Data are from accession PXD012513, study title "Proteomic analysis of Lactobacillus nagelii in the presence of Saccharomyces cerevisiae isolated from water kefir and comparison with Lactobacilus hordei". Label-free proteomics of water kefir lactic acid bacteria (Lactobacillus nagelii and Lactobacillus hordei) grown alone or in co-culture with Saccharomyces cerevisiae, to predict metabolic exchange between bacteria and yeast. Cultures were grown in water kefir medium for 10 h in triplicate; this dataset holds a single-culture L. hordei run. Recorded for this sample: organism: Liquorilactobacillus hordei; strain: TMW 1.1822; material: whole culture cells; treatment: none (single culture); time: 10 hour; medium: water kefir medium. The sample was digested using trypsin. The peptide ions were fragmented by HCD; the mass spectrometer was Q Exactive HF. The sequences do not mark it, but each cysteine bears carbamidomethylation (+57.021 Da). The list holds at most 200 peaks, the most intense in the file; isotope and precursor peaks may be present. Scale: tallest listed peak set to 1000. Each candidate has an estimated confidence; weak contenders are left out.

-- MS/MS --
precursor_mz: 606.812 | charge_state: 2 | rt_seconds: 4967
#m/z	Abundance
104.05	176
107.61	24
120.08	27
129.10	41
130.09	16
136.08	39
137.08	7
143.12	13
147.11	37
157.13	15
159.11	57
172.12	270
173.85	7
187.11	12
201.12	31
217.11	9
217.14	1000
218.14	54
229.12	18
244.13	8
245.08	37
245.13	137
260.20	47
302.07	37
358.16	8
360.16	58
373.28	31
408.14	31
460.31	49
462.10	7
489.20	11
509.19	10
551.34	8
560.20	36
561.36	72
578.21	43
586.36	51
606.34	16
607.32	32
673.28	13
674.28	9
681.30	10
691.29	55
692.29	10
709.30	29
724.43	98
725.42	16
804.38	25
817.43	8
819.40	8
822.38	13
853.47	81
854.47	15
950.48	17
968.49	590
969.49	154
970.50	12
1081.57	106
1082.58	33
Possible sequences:
1) MIDEYTSLLK - 99%
PTMs: none
Monoisotopic mass: 1211.6108 Da
Explained intensity: 78%
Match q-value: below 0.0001
Source protein: Pur operon repressor (BSQ49_02400, A0A3S6QS37)
Protein positions: 242-251
Taxon: Liquorilactobacillus hordei
Identified fragments: 217.14 -> a2, 968.49 -> y8, 104.05 -> Imm-M, 969.49 -> y8 isotope, 245.13 -> b2, 1081.57 -> y9, 724.43 -> y6, 853.47 -> y7, 561.36 -> y5, 360.16 -> b3, 218.14 -> a2 isotope, 460.31 -> y4, 260.20 -> y2, 129.10 -> y1-H2O, 136.08 -> Imm-Y, 147.11 -> y1, 245.08 -> internal DE, 1082.58 -> y9 isotope, 201.12 -> internal SL, 408.14 -> internal DEY, 373.28 -> y3, 229.12 -> internal ID, 950.48 -> y8-H2O, 130.09 -> y1-NH3, 725.42 -> y6 isotope, 854.47 -> y7 isotope, 970.50 -> y8 2nd isotope, 509.19 -> internal DEYT, 358.16 -> internal IDE, 137.08 -> Imm-Y isotope